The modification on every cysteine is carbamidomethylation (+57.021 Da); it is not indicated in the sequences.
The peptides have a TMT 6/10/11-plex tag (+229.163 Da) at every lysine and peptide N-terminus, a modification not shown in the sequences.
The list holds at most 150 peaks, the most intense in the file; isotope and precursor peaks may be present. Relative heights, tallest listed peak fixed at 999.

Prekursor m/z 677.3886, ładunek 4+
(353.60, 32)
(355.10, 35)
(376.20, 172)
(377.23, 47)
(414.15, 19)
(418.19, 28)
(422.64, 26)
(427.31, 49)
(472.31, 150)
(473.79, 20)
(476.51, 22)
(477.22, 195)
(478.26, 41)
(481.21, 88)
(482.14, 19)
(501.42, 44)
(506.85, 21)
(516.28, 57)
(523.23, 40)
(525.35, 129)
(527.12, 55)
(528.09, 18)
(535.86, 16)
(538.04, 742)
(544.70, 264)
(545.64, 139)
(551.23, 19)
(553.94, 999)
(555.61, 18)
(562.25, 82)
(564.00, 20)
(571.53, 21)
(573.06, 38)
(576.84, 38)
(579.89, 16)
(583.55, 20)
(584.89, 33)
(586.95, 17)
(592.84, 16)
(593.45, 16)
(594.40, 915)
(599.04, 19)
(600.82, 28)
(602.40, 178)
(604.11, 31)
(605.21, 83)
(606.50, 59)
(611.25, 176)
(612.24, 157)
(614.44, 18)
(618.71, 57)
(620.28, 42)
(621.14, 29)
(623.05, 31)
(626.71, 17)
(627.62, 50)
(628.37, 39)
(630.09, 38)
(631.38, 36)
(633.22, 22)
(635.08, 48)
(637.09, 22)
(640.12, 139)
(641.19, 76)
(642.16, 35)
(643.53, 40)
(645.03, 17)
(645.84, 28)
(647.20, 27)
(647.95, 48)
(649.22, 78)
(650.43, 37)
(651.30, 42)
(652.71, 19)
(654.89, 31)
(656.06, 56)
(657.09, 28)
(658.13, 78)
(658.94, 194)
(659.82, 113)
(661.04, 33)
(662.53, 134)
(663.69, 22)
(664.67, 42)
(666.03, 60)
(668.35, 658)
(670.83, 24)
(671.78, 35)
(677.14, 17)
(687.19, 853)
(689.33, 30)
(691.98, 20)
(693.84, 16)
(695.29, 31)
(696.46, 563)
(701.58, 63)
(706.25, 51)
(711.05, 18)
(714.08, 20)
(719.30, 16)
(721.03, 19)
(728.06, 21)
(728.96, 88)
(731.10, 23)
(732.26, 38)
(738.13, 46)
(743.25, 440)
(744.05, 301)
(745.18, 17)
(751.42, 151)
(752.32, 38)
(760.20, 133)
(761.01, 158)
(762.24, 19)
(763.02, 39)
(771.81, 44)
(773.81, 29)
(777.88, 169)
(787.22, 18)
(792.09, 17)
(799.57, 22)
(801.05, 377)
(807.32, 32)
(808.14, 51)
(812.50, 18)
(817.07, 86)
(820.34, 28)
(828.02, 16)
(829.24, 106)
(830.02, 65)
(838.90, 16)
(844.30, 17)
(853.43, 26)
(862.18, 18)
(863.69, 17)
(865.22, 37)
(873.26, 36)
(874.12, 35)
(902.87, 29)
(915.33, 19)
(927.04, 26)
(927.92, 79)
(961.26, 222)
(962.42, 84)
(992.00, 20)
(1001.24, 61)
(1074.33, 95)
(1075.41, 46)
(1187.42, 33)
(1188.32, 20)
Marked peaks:
ion	m/z
y(1)+ +K	376.20
y(2)+ +T	477.22
y(3)+ +Q	605.21
y(4)+ +T	706.25
y(5)+ +F	853.43
y(7)++ +PV	525.35
y(8)++ +G	553.94
y(9)++ +D	611.25
y(10)++ +L	668.35
y(11)++ +G	696.46
y(12)++ +Q	760.20
y(13)++ +L	817.07
b(2)+ +ST	418.19
b(7)+	961.26
b(7)++	481.21
b(8)+ +I	1074.33
b(9)++ +L	594.40
b(11)++ +QG	687.19
b(12)++ +L	743.25
b(13)++ +D	801.05
b(14)++ +G	829.24
y(12)-H2O++	751.42
y(1)+ M+1	377.23
y(2)+ M+1	478.26
b(7)+ M+1	962.42
b(8)+ M+1	1075.41
Candidate peptides:
- STTELTVILQGLDGPVFTQTK (99%)
Modified residues: only the fixed ones; Monoisotopic mass: 2705.5257 Da; Intensity explained: 51%; Bond coverage: 14 of 20; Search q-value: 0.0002; Source protein: Protocadherin Fat 4 (Fat4, Q2PZL6); Protein positions: 1613-1633; Taxon: Mus musculus

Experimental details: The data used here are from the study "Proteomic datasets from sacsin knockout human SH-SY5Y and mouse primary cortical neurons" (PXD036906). Species: Mus musculus. The digest was prepared with trypsin. Precursor fragmentation: CID. Expect fragment mass errors of up to 0.5 m/z.